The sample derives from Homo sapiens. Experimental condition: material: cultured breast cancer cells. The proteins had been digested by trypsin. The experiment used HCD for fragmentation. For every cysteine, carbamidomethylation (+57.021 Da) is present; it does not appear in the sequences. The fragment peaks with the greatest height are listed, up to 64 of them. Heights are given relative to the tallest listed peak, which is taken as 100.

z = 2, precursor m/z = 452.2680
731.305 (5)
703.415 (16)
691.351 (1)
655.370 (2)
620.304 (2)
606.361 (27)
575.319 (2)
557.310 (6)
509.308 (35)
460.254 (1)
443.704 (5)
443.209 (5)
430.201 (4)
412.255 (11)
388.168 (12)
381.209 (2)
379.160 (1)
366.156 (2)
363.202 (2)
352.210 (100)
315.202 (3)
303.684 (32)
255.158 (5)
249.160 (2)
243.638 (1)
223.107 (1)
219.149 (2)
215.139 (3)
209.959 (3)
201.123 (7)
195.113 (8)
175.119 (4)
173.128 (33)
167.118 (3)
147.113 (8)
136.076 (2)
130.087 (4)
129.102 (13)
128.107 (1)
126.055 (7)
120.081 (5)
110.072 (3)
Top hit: SLPPPPPAK, 99%
Modifications: none
Error: -1.2 ppm
Intensity explained: 80%
Backbone bonds with an ion: 6 of 8
Source protein: Membrane-associated tyrosine- and threonine-specific cdc2-inhibitory kinase (PKMYT1, Q99640)
Location: 50-58
Taxon: Homo sapiens
Order taken from the database: S1-L2, P7-A8
Ions assigned: 129.102 (y1-H2O); 130.087 (y1-NH3); 147.113 (y1); 167.118 (internal-PP-CO); 173.128 (a2); 195.113 (internal-PP); 201.123 (b2); 255.158 (y5(2+)); 303.684 (y6(2+)); 315.202 (y3); 352.210 (y7(2+)); 363.202 (internal-PPPA); 412.255 (y4); 460.254 (internal-PPPPA); 509.308 (y5); 557.310 (internal-PPPPPA); 606.361 (y6); 703.415 (y7)